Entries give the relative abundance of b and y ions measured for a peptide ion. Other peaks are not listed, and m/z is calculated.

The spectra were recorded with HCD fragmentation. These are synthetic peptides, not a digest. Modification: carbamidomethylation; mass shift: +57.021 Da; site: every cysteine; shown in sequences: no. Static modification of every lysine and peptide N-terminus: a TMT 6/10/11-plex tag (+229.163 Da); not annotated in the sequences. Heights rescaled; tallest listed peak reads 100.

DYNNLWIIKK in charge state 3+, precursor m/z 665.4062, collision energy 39
345.197 71 b1
367.270 22 y2 2+
376.276 89 y1
423.812 40 y3 2+
480.355 43 y4 2+
508.260 27 b2
573.394 44 y5 2+
622.303 44 b3
629.936 18 y6 2+
686.958 13 y7 2+
733.534 53 y2
736.346 100 b4
743.979 12 y8 2+
809.971 20 b9 2+
825.511 18 y9 2+
846.618 57 y3
849.430 87 b5
959.702 40 y4
1035.510 30 b6
1145.781 18 y5
1148.594 15 b7
1261.678 7 b8

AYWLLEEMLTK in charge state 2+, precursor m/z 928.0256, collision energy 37
301.207 82 b1
376.276 59 y1
464.271 100 b2
477.323 50 y2
590.407 31 y3
650.350 91 b3
721.448 32 y4
763.434 82 b4
850.491 32 y5
876.518 40 b5
979.533 40 y6
1005.561 31 b6
1092.617 36 y7
1134.603 41 b7
1205.701 27 y8
1265.644 22 b8
1378.728 8 b9
1391.781 16 y9
1554.844 9 y10

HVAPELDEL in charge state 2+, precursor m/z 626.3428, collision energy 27
132.102 4 y1
261.145 7 y2
317.697 2 b4 2+
367.229 8 b1
376.171 7 y3
382.219 33 b5 2+
438.761 15 b6 2+
466.298 20 b2
489.255 4 y4
496.274 92 b7 2+
537.335 100 b3
560.795 67 b8 2+
634.387 2 b4
715.351 21 y6
763.430 29 b5
786.388 3 y7
876.514 21 b6
991.541 24 b7
1120.584 6 b8

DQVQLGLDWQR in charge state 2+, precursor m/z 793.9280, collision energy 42
175.119 63 y1
303.178 11 y2
345.197 71 b1
473.256 71 b2
489.257 100 y3
572.324 39 b3
604.284 5 y4
700.383 43 b4
717.368 2 y5
774.389 8 y6
813.467 10 b5
870.488 14 b6
887.473 5 y7
983.572 3 b7
1015.532 4 y8
1098.599 9 b8
1114.600 3 y9
1242.659 8 y10

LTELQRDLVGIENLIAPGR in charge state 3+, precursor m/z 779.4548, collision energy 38
175.119 37 y1
232.140 3 y2
329.193 51 y3
343.254 24 b1
400.230 37 y4
444.302 10 b2
485.798 11 b6 2+
513.314 25 y5
543.311 50 b7 2+
573.345 43 b3
599.853 12 b8 2+
626.398 11 y6
649.388 16 b9 2+
677.898 33 b10 2+
686.429 29 b4
734.440 21 b11 2+
740.441 34 y7
761.939 4 y14 2+
798.962 44 b12 2+
814.487 18 b5
825.968 4 y15 2+
855.983 100 b13 2+
869.484 26 y8
882.510 21 y16 2+
912.525 38 b14 2+
947.031 7 y17 2+
969.067 13 b15 2+
982.568 9 y9
997.555 25 y18 2+
1004.586 11 b16 2+
1039.589 53 y10
1081.623 13 b18 2+
1085.615 3 b7
1138.658 20 y11
1198.699 2 b8
1251.742 23 y12
1297.768 2 b9
1354.789 3 b10
1366.769 14 y13
1467.873 2 b11
1596.916 2 b12
1710.959 2 b13
1824.043 2 b14

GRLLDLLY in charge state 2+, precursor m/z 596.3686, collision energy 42
182.081 6 y1
295.165 3 y2
335.234 3 b4 2+
392.748 100 b5 2+
443.293 1 b2
449.290 10 b6 2+
505.832 3 b7 2+
784.488 15 b5
897.572 3 b6